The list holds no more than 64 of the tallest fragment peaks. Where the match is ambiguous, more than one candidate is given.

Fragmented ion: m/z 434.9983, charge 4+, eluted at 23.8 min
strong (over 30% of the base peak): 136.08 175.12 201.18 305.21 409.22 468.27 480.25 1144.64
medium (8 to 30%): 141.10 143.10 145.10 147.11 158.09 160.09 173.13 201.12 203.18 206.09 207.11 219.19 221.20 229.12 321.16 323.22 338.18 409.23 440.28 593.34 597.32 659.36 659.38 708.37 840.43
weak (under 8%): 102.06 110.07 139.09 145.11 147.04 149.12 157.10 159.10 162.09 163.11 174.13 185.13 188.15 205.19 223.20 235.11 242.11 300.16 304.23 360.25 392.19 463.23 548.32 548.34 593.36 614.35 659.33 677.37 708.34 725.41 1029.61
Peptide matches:
  [iTRAQ8plex]-YEK[iTRAQ8plex]DIAAYR, probability 99%
Elemental formula: C65[13C]14H125N19[15N]2O22
Calculated mass: 1735.9718 Da
Precursor error: -4.5 ppm
Bond coverage: 8 of 8
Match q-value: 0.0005
Observed mass: 1735.964 Da
Annotated peaks: y1+ +R = 175.12; y2+ +Y = 338.18; y3+ +A = 409.22; y4+ +A = 480.25; y5+ +I = 593.34; y6+ +D = 708.37; b1+ +[iTRAQ8plex]-Y = 468.27; b2+ +E = 597.32; b3+ +K[iTRAQ8plex] = 1029.61; b4+ +D = 1144.64; y1-NH3+ = 158.09; y2-NH3+ = 321.16; y3-NH3+ = 392.19; y4-NH3+ = 463.23; a1+ = 440.28; internal DI-CO = 201.12; internal AY-CO = 207.11; internal DI = 229.12; internal AY = 235.11; internal DIA = 300.16; internal EK[iTRAQ8plex]D = 677.37; imm E = 102.06; imm Y = 136.08; cleaved tag = 305.21

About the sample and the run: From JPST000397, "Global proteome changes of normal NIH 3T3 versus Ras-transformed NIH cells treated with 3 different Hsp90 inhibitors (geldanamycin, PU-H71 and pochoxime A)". The material is from Mus musculus. Recorded for this sample: material: cultured fibroblast cells; time: 24 h treatment; medium: DMEM with 10% fetal bovine serum; mixed in run: normal NIH-3T3 and Ras-transformed NIH-3T3 cells treated with vehicle (DMSO), geldanamycin, PU-H71 or pochoxime A. The peptides result from digestion with trypsin. For these measurements the instrument was TripleTOF 5600.